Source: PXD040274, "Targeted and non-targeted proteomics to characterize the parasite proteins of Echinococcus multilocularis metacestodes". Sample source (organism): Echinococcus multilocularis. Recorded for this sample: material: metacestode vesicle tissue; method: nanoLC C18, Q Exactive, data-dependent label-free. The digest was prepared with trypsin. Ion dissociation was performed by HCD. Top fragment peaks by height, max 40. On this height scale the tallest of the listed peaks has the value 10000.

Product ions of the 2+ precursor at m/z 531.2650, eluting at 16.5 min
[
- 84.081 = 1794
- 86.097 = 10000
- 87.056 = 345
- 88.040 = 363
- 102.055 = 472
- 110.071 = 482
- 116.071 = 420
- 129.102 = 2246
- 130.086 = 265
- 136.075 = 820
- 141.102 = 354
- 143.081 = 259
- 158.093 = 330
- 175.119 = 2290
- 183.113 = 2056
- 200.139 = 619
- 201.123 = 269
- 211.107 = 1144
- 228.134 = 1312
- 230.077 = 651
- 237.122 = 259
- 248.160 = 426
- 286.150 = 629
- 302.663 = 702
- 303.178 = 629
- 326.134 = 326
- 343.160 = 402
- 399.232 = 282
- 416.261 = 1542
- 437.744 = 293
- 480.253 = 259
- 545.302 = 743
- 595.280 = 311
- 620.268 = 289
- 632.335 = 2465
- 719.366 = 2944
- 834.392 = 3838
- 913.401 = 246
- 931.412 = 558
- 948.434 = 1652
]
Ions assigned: 175.119 y1 +R | 303.178 y2 +Q | 416.261 y3 +L | 545.302 y4 +E | 632.335 y5 +S | 719.366 y6 +S | 834.392 y7 +D | 948.434 y8 +N | 228.134 b2 +LN | 343.160 b3 +D | 158.093 y1-NH3 | 286.150 y2-NH3 | 399.232 y3-NH3 | 931.412 y8-NH3 | 211.107 b2-NH3 | 326.134 b3-NH3 | 200.139 a2 | 230.077 int ND | 86.097 imm L/I | 87.056 imm N | 88.040 imm D | 102.055 imm E
Interpretation: LNDSSELQR (near certain)
Formula: C42H72N14O18
Calculated monoisotopic mass: 1060.5149 Da
Matched intensity: 74%
From protein: Spectrin beta chain (EmuJ_000849000, A0A068YF82)
Protein positions: 1050-1058
Observed mass: 1060.515 Da
Residues whose order the peaks leave open: none